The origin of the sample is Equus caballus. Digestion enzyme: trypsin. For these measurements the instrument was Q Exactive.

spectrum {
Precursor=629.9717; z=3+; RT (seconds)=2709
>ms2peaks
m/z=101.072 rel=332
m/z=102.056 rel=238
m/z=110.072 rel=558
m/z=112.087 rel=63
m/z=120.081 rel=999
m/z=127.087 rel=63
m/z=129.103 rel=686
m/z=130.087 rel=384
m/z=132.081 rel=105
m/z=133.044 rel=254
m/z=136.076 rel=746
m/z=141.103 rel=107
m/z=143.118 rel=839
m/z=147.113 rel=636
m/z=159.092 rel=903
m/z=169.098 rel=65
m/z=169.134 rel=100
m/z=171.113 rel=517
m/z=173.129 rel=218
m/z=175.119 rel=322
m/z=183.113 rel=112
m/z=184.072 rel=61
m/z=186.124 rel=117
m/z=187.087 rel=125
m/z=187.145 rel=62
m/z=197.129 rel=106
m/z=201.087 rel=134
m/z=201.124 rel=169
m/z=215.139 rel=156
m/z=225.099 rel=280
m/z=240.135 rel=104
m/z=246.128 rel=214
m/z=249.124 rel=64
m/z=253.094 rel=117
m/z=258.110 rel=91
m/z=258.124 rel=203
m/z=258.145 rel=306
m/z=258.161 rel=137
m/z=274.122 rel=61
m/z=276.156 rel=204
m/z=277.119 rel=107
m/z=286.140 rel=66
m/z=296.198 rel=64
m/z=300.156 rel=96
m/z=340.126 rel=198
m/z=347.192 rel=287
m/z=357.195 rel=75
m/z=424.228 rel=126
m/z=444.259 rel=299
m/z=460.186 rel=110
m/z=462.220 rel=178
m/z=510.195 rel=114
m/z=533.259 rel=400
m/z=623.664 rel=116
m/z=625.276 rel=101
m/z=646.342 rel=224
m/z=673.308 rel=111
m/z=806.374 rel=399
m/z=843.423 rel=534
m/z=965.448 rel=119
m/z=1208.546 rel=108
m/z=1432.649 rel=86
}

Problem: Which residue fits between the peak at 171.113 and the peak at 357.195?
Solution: The spacing of 186.082 matches tryptophan (W), whose residue mass is 186.079.

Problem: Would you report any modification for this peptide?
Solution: Yes, it bears carbamidomethylation on C11.

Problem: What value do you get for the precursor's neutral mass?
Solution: Multiplying (m/z − 1.00728) by 3 gives a neutral mass of 1886.893 Da.

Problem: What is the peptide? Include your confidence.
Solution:
- VAWVSHDSTVC(cam)LADAEK	near certain

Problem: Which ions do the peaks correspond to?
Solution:
102.056,Imm-E
110.072,Imm-H
129.103,y1-H2O
130.087,y1-NH3
133.044,Imm-C(cam)
143.118,a2
147.113,y1
159.092,Imm-W
171.113,b2
173.129,internal-TV-CO
183.113,internal-TV-H2O
201.087,internal-AE
201.124,internal-TV
225.099,internal-SH
246.128,internal-C(cam)L-CO
253.094,internal-HD
258.110,internal-ADA
258.124,y5-H2O++
258.145,y2-H2O
274.122,internal-C(cam)L
276.156,y2
300.156,internal-LAD
340.126,internal-SHD
347.192,y3
357.195,b3
460.186,internal-C(cam)LAD
462.220,y4
533.259,y5
646.342,y6
673.308,y12++
806.374,y7
965.448,b9-H2O
1208.546,y11
1432.649,y13

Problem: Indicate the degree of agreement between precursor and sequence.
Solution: With a calculated m/z of 629.9684, the error comes to +5.3 ppm.

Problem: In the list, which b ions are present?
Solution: b2 and b3.